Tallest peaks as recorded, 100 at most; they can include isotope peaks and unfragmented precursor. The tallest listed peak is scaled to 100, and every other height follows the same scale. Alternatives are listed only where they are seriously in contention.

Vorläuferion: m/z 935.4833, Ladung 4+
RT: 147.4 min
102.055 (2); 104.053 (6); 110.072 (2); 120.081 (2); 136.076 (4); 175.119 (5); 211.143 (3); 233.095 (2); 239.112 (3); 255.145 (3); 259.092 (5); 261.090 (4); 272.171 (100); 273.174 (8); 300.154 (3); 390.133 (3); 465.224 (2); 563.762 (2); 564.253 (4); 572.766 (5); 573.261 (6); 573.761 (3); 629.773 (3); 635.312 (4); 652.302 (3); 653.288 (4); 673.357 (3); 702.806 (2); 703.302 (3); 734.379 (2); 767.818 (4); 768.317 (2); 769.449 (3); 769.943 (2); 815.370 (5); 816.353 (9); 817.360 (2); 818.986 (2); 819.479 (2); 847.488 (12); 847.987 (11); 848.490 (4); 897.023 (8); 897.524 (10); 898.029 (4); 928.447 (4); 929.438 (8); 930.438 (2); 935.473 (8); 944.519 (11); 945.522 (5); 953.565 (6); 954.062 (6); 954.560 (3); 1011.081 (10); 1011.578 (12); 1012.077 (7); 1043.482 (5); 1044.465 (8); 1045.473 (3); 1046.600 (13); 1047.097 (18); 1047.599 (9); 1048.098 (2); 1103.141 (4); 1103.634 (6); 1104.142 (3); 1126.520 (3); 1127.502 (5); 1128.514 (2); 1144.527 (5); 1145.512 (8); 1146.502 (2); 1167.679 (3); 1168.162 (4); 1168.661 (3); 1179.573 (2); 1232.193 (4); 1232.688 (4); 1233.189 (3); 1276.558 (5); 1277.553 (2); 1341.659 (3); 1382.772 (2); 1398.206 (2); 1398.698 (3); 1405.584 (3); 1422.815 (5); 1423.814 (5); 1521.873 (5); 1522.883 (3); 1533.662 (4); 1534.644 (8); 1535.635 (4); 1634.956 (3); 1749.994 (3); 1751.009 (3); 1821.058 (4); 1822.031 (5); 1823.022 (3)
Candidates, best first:
#1 HTIQ[+0.9840]GDYIDTMEEIADLVGVRPNILPLVFTDPR - 0.95
Elemental formula: C167H264N42O53S; Calculated mass: 3737.8975 Da; Share of listed intensity explained: 84%; Bond coverage: 23 of 32; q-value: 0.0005; From protein: Flavin-containing monooxygenase 5 (Fmo5, P97872); Neutral mass: 3737.904 Da; Order taken from the database: H1-T2, I3-D6, P22-I24, P26-L27, F29-D31
Identified fragments: 272.171 (y2) | 1047.097 (y19^2 13C) | 1046.600 (y19^2) | 1011.578 (y18^2 13C) | 847.488 (y15^2) | 944.519 (y8) | 847.987 (y15^2 13C) | 897.524 (y16^2 13C) | 1011.081 (y18^2) | 1047.599 (y19^2 13C2) | 816.353 (b7) | 1044.465 (b9) | 273.174 (y2 13C) | 929.438 (b8) | 1145.512 (b10) | 897.023 (y16^2) | 1534.644 (b13) | 1012.077 (y18^2 13C2) | 953.565 (y17^2) | 573.261 (b10^2) | 104.053 (immonium M) | 1103.634 (y20^2 13C) | 954.062 (y17^2 13C) | 259.092 (int(EE)) | 815.370 (b14-18^2) | 1276.558 (b11) | 1127.502 (b10-18) | 175.119 (y1) | 1043.482 (b19-17^2) | 945.522 (y8 13C) | 1232.688 (y22^2 13C) | 1103.141 (y20^2) | 848.490 (y15^2 13C2) | 261.090 (int(ME)) | 136.076 (immonium Y) | 1232.193 (y22^2) | 898.029 (y16^2 13C2) | 767.818 (b13^2) | 564.253 (b10-18^2) | 653.288 (b6) | 1535.635 (b13 13C) | 635.312 (y5) | 1405.584 (b12) | 1167.679 (y21^2) | 390.133 (int(MEE)) | 703.302 (b12^2) | 1233.189 (y22^2 13C2) | 239.112 (b2) | 255.145 (y2-17) | 769.449 (y13^2) | 954.560 (y17^2 13C2) | 1104.142 (y20^2 13C2) | 211.143 (int(LP)) | 629.773 (b11-18^2) | 300.154 (int(IQ[+0.9840]G)) | 1045.473 (b9 13C) | 1341.659 (b24^2) | 673.357 (int(PLVFTD)) | 573.761 (b10^2 13C) | 1398.698 (b25^2 13C) | 930.438 (b8 13C) | 102.055 (immonium E) | 120.081 (immonium F) | 818.986 (y14^2) | 768.317 (b13^2 13C) | 734.379 (y6) | 1048.098 (y19^2 13C3) | 1398.206 (b25^2) | 817.360 (b7 13C) | 465.224 (b8^2) | 1179.573 (b21^2) | 1128.514 (b10-18 13C) | 110.072 (immonium H) | 1277.553 (b11 13C) | 233.095 (int(TM))

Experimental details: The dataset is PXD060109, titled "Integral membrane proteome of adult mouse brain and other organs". Sample species: Mus musculus. The sample: genotype: wild type; material: bladder; extract: integral membrane fraction (carbonate-extracted); time: adult. Digestion: trypsin.